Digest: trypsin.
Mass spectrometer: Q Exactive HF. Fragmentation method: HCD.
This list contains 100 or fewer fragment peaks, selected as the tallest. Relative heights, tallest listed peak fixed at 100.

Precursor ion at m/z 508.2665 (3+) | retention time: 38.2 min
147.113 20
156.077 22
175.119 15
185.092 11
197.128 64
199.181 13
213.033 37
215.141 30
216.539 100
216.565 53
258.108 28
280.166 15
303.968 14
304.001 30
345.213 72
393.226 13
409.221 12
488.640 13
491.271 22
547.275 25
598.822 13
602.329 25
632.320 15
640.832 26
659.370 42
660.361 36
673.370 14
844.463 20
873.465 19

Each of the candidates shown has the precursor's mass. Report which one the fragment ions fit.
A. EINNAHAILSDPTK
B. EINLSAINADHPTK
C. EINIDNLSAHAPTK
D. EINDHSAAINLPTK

A, namely EINNAHAILSDPTK. Matched b and y ion counts: 7 for A, 3 for B, 3 for C and 3 for D.

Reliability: high
Fragment assignments: 147.113 is y1, 345.213 is y3, 547.275 is y5, 660.361 is y6, 844.463 is y8, 491.271 is y9++, 640.832 is y12++, 632.320 is y12-NH3++, 215.141 is a2, 393.226 is int. AHAI